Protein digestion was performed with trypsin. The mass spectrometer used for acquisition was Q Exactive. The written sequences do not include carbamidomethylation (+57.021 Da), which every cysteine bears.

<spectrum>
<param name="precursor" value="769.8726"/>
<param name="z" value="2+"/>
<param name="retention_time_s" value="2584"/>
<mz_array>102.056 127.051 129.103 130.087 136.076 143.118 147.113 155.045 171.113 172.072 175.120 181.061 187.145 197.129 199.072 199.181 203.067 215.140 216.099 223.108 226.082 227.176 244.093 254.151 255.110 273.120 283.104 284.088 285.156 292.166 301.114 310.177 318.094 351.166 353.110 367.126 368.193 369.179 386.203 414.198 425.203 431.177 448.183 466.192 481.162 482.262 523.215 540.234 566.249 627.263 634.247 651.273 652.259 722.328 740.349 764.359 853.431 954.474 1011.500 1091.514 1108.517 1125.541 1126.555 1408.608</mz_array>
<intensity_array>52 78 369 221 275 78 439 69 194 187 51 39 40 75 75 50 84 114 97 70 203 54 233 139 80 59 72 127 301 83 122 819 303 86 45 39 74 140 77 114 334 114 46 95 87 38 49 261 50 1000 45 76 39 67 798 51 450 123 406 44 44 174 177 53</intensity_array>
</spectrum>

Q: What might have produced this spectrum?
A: LGNENGTLLSDDYK
How sure: high, 99%

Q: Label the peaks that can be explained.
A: 147.113: y1, 310.177: y2, 425.203: y3, 540.234: y4, 627.263: y5, 740.349: y6, 853.431: y7, 954.474: y8, 1011.500: y9, 1125.541: y10, 171.113: b2, 285.156: b3, 414.198: b4, 129.103: y1-H2O, 130.087: y1-NH3, 292.166: y2-H2O, 722.328: y6-H2O, 1108.517: y10-NH3, 143.118: a2, 386.203: a4, 172.072: int GN, 187.145: int TL-CO, 197.129: int TL-H2O, 199.181: int LL-CO, 203.067: int SD, 215.140: int TL, 216.099: int NE-CO, 226.082: int NE-H2O, 227.176: int LL, 244.093: int NE, 255.110: int NGT-H2O, 273.120: int NGT, 283.104: int GNE-H2O, 301.114: int GNE, 318.094: int SDD, 431.177: int LSDD, 102.056: E immonium, 136.076: Y immonium